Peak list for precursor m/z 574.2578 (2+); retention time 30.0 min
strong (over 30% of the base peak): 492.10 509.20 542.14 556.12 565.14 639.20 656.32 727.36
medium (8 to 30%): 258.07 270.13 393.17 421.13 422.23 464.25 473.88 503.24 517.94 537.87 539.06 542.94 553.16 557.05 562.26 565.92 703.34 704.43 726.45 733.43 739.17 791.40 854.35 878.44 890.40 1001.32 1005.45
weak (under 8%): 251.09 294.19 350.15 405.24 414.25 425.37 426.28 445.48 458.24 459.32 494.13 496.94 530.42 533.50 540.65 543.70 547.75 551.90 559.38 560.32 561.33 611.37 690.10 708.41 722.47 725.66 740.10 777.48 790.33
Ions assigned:
b3	258.07
y2	294.19
a4	393.17
y3-NH3	405.24
b4	421.13
y3	422.23
b5	492.10
y8^2+	503.24
y4	509.20
prec-H2O^2+	565.14
b6	639.20
y5	656.32
b7-H2O	708.41
y6	727.36
b8	854.35
y7	890.40
b9	1001.32
y8	1005.45
Proposed peptide: AADYAFSQM(ox)K (99%)
Mods: oxidation on M9; Elemental formula: C50H74N12O17S; Calculated mass: 1146.5016 Da; Intensity explained: 57%; Cleavages seen: 8 of 9; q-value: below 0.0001; Observed mass: 1146.501 Da

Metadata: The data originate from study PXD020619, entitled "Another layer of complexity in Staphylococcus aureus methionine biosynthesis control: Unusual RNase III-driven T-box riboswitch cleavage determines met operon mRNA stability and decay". Origin (species): Staphylococcus aureus subsp. aureus str. Newman. The sample: strain: Newman; material: cells; medium: chemically defined medium without methionine; treatment: methionine addition after methionine deprivation; dose: 10 mM methionine; time: 60 min after methionine addition; method: Orbitrap Elite, label-free. The enzyme used for digestion was trypsin. Fragmented using CID. Fragment m/z values are accurate only to about 0.5.